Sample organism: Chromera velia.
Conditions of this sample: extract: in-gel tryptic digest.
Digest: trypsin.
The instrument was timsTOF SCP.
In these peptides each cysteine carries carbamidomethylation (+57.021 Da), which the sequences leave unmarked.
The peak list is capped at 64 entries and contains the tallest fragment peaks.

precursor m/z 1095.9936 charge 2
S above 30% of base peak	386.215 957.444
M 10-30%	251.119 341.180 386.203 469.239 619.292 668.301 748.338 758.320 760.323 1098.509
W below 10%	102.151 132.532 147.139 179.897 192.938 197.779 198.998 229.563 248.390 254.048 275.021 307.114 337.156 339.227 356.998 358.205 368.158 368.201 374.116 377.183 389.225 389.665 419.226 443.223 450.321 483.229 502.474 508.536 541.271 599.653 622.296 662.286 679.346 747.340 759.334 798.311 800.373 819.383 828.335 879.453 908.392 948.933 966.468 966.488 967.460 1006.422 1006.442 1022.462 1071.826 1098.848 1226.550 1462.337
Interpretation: FMPDKQAFGYTFPCDGPGR (confidence 90%)
Monoisotopic mass: 2189.9663 Da
Precursor error: +2.9 ppm
Cleavages seen: 8 of 18
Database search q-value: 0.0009
Precursor neutral mass: 2189.973 Da
Residues whose order the peaks leave open: F1-P3, D4-K5, A7-F8, T11-F12, P13-D15, G16-R19
Assigned peaks: a(2) (251.119), int(PDK) (341.180), int(FGY) (368.158), y(4)-H2O (368.201), y(4) (386.215), int(DKQA) (443.223), int(PDKQ) (469.239), y(5)-H2O (483.229), b(5) (619.292), b(6) (747.340), y(7) (758.320), b(7)-H2O (800.373), y(16) 2+ (908.392), y(9) (1006.442), b(9) (1022.462), y(11) (1226.550)